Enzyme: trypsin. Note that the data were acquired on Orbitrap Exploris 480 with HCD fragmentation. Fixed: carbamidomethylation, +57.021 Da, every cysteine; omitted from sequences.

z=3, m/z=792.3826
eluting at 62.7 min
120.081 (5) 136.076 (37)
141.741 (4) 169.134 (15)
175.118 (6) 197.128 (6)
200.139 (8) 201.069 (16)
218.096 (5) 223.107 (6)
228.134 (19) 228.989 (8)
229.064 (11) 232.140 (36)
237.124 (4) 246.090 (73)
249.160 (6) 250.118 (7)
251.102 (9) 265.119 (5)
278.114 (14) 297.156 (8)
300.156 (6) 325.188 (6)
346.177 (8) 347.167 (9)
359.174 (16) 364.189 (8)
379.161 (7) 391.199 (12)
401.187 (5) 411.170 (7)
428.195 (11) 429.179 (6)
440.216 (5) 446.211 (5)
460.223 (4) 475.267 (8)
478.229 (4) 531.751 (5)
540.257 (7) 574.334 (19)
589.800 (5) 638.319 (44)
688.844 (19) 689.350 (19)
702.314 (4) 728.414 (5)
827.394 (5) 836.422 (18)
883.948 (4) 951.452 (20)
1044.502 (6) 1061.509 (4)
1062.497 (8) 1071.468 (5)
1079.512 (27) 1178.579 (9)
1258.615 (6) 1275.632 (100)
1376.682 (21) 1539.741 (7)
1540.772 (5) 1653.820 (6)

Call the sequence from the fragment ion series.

Neutral mass 2374.126 Da (precursor m/z 792.3826, 3+).

For the y series, read from the C-terminus and start from water plus a proton (19.018):
y1 175.118: +156.100 = R
y2 232.140: +57.022 = G
y3 347.167: +115.027 = D
y4 475.267: +128.100 = K
y5 574.334: +99.067 = V
y6 689.350: +115.016 = D
y7 836.422: +147.072 = F
y8 951.452: +115.030 = D
y9 1079.512: +128.060 = Q
y10 1178.579: +99.067 = V
y11 1275.632: +97.053 = P
y12 1376.682: +101.050 = T
Delta mass, final y ion to intact peptide (MH+): 998.45 = an unassigned stretch

b ions: N-terminus first, starting mass one proton (1.007):
b2 246.090: +245.083 = possibly M + N (order not shown)
b3 359.174: +113.084 = L/I
b4 446.211: +87.037 = S

Joining the ladders at b 446.211 and y 1376.682: 553.25 = an unassigned stretch

These singly charged ions give only part of the sequence: (245.083 Da)LS(553.25 Da)TPVQDFDVKDGR. I and L are not distinguished.

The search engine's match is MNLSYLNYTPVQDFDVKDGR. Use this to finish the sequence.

The gap of 245.083 is MN, calculated 245.083.
The gap of 553.25 is YLNY, calculated 553.254.
Calculated mass 2374.126 Da; observed 2374.126 Da.

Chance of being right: 99%
Fragment matches: 1275.632 -> y11+, 246.090 -> b2+, 638.319 -> y11++, 136.076 -> imm. Y, 232.140 -> y2+, 1079.512 -> y9+, 1376.682 -> y12+, 951.452 -> y8+, 689.350 -> y6+, 574.334 -> y5+, 228.134 -> internal-NL, 688.844 -> y12++, 836.422 -> y7+, 359.174 -> b3+, 169.134 -> internal-PV-CO, 278.114 -> internal-NY, 391.199 -> internal-YLN, 428.195 -> b4-H2O+, 229.064 -> b2-NH3+, 251.102 -> internal-SY, 1178.579 -> y10+, 347.167 -> y3+, 346.177 -> internal-LSY-H2O, 200.139 -> internal-NL-CO, 364.189 -> internal-LSY, 475.267 -> y4+, 1062.497 -> y9-NH3+, 379.161 -> internal-NYT, 540.257 -> y9++, 250.118 -> internal-NY-CO, 223.107 -> internal-SY-CO, 429.179 -> b4-NH3+, 197.128 -> internal-PV, 1258.615 -> y11-NH3+, 175.118 -> y1+, 325.188 -> internal-PVQ, 827.394 -> y14++, 218.096 -> a2+, 440.216 -> internal-PVQD, 120.081 -> imm. F, 531.751 -> y9-NH3++, 446.211 -> b4+, 265.119 -> internal-YT, 589.800 -> y10++, 1061.509 -> y9-H2O+, 478.229 -> internal-NLSY, 237.124 -> internal-YT-CO, 883.948 -> y15++